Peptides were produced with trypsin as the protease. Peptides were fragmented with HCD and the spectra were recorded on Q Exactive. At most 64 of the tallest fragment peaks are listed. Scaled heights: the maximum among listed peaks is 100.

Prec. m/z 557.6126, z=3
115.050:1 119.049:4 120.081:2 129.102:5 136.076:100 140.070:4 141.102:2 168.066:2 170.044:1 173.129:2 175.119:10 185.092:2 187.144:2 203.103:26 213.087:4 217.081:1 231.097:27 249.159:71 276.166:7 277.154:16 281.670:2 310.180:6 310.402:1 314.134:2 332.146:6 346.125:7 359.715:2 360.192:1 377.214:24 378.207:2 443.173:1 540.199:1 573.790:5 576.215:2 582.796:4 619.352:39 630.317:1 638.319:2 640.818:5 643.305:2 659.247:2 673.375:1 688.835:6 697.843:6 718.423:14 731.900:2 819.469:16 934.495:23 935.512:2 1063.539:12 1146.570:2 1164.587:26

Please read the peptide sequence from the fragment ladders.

The 3+ precursor ion, m/z 557.6126, has neutral mass 1669.816 Da.

Series: y; read from: C-terminus; start: water plus a proton (19.018):
y1 175.119: +156.101 = R
y2 276.166: +101.047 = T
y3 377.214: +101.048 = T
y? 619.352: +242.138 = a gap (could be E + L/I, or K + N, in either order)
y? 718.423: +99.071 = V
y? 819.469: +101.046 = T
y? 934.495: +115.026 = D
y? 1063.539: +129.044 = E
y? 1164.587: +101.048 = T
Gap between the last y ion and the whole peptide (MH+): 506.24 = residues left unassigned

b series read N-terminus first; origin at a proton (1.007):
b2 277.154: +276.147 = a gap (could be L/I + Y, in either order)
b3 378.207: +101.053 = T

From b 378.207, y 1164.587 and the neutral mass: 129.04 = E

That gives <gap 276.147>TETEDTV<gap 242.138>TTR; these steps do not settle the rest.

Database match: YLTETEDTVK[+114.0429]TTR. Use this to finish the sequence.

276.147 Da is YL, whose residues add up to 276.147.
242.138 Da is K[+114.0429], whose residues add up to 242.138.
Its calculated mass is 1669.816 Da, and the precursor gives 1669.816.

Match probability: 0.99
Marked peaks: 136.076 imm(Y), 175.119 y1, 185.092 int. TT-H2O, 203.103 int. TT, 213.087 int. TE-H2O, 217.081 int. DT, 231.097 int. TE, 249.159 a2, 276.166 y2, 277.154 b2, 310.180 y4++, 314.134 int. TET-H2O, 332.146 int. TET, 346.125 int. TED, 359.715 y5++, 360.192 b3-H2O, 377.214 y3, 378.207 b3, 573.790 y9-H2O++, 582.796 y9++, 619.352 y4, 638.319 y10-H2O++, 688.835 y11-H2O++, 697.843 y11++, 718.423 y5, 819.469 y6, 934.495 y7, 1063.539 y8, 1146.570 y9-H2O, 1164.587 y9